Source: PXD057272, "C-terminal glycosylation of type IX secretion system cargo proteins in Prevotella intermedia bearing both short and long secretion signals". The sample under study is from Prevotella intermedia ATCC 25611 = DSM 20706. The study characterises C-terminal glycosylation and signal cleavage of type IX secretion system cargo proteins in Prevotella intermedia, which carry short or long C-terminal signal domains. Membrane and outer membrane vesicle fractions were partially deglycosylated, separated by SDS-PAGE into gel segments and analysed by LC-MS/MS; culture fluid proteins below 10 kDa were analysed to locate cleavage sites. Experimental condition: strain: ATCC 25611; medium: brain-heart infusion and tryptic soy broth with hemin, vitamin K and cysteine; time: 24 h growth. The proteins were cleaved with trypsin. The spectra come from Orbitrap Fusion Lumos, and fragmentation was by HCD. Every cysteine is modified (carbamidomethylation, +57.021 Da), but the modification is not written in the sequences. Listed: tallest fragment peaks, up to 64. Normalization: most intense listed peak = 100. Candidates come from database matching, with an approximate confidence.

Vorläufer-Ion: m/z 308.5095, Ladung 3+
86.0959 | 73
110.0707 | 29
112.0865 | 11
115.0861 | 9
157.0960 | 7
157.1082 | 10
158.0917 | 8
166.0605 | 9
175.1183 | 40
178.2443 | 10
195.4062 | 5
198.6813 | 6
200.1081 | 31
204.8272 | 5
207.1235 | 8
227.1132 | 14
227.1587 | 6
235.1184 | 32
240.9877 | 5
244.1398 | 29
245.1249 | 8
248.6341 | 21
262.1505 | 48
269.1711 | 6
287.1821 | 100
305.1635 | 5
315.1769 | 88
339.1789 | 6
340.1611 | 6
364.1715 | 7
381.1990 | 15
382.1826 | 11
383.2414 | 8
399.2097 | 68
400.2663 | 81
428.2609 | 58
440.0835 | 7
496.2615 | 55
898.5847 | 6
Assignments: 86.0959 is imm L/I, 110.0707 is imm H, 112.0865 is imm R-NH3, 157.1082 is y1-H2O, 158.0917 is b3(2+), 175.1183 is y1, 200.1081 is y3(2+), 207.1235 is int(PH-CO), 227.1132 is b2-NH3, 235.1184 is int(PH), 244.1398 is b2, 245.1249 is y2-NH3, 248.6341 is y4(2+), 262.1505 is y2, 287.1821 is a3, 315.1769 is b3, 381.1990 is y3-H2O, 382.1826 is y3-NH3, 399.2097 is y3, 400.2663 is a4, 428.2609 is b4, 496.2615 is y4
Proposed sequence: RSALPHSR, probability 99%
Modifications: none | Formula: C38H66N16O11 | Calculated mass: 922.5097 Da | Precursor mass error: -3.3 ppm | Intensity explained: 88% | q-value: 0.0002 | Protein match: ATP-dependent Clp protease proteolytic subunit (clpP, A0A2M8M9X5) | Precursor neutral mass: 922.507 Da